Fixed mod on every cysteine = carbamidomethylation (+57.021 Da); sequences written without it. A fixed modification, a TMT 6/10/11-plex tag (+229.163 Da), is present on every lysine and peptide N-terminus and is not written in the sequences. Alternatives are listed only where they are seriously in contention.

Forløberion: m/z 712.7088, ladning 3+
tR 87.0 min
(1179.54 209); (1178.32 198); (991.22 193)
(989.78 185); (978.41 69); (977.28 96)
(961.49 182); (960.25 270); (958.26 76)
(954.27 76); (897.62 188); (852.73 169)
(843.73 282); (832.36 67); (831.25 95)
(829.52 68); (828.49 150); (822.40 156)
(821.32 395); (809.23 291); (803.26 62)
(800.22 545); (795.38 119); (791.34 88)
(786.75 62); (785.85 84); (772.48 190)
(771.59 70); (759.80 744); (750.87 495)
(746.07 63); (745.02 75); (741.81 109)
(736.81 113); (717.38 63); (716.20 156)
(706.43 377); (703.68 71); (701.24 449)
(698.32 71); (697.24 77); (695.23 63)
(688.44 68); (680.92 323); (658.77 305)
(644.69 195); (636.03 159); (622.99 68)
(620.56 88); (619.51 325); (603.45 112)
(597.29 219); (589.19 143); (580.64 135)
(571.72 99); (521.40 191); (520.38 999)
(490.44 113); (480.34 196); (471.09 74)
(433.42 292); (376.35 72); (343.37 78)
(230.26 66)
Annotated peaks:
ion	m/z
b1	343.37
y1	376.35
y2	433.42
b2	490.44
y3	520.38
y3+i	521.40
y8^2	589.19
b3	603.45
y4	619.51
y4+i	620.56
b8^2	658.77
y5-H2O	688.44
y5	706.43
b9^2	716.20
b10^2	759.80
b11^2	809.23
y6	821.32
y6+i	822.40
b12^2	852.73
y13^2	897.62
Proposed peptide: IFINNEW[Dioxidation]HDSVSGK
Estimated confidence: 0.90
PTMs: dioxidation on W7 | Chemical formula: C90[13C]8H148N22[15N]2O29 | Theoretical neutral mass: 2135.1053 Da | Precursor error: -0.3 ppm | Bonds covered: 10 of 13 | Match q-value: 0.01 | Protein: Aldehyde dehydrogenase 1A1 (ALDH1A1, P00352) | Protein's organism: Homo sapiens | Precursor neutral mass: 2135.105 Da

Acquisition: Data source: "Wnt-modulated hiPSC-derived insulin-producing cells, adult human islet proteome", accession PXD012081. Origin (species): Homo sapiens. The sample: run type: fraction series; material: hiPSC-derived pancreatic endocrine cells and adult pancreatic islets (mixed in TMT pool); extract: basic pH reversed-phase peptide fraction. Proteins were subjected to digestion with trypsin. The fragmentation method was CID, and the measurements were made on Orbitrap Fusion. Expect fragment mass errors of up to 0.5 m/z.